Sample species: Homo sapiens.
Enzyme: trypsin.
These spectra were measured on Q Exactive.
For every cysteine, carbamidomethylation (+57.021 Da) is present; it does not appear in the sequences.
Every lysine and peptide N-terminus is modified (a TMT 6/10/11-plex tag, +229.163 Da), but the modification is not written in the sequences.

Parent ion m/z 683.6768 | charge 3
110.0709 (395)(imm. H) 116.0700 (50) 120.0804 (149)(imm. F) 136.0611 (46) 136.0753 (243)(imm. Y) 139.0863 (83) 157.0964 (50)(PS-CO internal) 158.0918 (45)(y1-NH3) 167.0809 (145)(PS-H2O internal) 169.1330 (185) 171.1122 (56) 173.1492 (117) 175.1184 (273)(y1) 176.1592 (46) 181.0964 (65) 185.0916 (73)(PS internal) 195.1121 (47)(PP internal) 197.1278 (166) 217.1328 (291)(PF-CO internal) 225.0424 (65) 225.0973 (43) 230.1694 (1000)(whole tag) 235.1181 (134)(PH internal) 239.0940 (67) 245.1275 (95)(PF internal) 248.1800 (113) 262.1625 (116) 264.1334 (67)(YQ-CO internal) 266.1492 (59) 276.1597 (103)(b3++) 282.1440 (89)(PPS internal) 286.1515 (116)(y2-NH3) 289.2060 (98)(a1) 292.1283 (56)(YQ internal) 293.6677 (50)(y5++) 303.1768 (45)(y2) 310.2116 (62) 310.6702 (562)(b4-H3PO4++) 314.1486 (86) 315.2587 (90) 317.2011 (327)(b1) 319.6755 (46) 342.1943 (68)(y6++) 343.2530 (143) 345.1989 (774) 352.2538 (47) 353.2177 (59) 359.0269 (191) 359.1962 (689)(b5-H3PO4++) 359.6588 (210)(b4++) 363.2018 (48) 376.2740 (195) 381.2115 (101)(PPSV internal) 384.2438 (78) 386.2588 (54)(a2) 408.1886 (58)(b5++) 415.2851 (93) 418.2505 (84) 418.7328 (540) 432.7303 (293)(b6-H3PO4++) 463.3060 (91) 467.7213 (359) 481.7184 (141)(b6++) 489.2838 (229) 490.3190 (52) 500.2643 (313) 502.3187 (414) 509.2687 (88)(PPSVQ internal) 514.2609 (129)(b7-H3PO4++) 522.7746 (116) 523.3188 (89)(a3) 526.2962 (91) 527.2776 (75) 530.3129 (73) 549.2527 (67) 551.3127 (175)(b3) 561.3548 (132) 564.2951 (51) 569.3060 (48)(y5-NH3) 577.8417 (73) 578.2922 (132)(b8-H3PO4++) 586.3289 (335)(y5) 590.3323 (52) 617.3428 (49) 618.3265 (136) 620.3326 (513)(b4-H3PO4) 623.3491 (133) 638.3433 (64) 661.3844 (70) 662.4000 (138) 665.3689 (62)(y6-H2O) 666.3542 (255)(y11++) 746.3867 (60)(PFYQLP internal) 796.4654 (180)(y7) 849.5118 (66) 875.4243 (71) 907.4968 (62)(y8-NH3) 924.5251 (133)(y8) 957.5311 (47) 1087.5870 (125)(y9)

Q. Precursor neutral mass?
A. 2048.009 Da [(m/z − 1.00728) × 3].

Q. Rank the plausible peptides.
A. {"SPHS(+79.97)PFYQLPPSVQR": "99%"}